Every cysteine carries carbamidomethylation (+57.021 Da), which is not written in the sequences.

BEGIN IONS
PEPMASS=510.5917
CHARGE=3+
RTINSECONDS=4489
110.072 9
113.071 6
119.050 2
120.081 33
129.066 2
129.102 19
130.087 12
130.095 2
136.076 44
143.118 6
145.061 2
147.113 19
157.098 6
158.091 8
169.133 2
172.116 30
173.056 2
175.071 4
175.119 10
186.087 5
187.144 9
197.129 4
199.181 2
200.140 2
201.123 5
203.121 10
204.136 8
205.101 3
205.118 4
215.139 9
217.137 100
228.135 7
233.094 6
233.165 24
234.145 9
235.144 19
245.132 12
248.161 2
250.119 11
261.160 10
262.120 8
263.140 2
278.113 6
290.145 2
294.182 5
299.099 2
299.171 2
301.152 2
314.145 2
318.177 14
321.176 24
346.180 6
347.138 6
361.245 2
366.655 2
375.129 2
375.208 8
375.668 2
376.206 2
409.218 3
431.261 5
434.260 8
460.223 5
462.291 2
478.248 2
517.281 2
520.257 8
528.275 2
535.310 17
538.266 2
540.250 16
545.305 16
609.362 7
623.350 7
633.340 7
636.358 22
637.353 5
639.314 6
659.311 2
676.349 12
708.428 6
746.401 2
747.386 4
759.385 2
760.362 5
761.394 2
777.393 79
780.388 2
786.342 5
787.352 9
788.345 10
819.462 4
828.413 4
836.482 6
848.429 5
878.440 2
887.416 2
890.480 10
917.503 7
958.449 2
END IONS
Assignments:
mz,ion
147.113,y1
234.145,y2
321.176,y3
434.260,y4
535.310,y5
636.358,y6
261.160,b2
375.208,b3
538.266,b4
129.102,y1-H2O
130.087,y1-NH3
746.401,y7-H2O
747.386,y7-NH3
520.257,b4-H2O
233.165,a2
120.081,Imm-F
136.076,Imm-Y
Candidate: IFNYNNQTTISSK
Probability correct: 99%
Competing matches: none
Molecular formula: C67H104N18O23; Theoretical neutral mass: 1528.7522 Da; Precursor mass error: +0.7 ppm; Cleavages seen: 9 of 12; Residues whose order the peaks leave open: I1-F2, N5-Q7
Probably co-isolated: MITMNINGK, charge 2, m/z 511.26; its peaks: y2 204.136, b2 245.132, y3 318.177, b3 346.180, y4 431.261, y5 545.305, y6 676.349, y7 777.393, y8 890.480

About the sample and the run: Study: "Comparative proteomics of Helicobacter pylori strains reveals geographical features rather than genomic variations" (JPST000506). The sample: organism: Helicobacter pylori. Proteins were subjected to digestion with trypsin.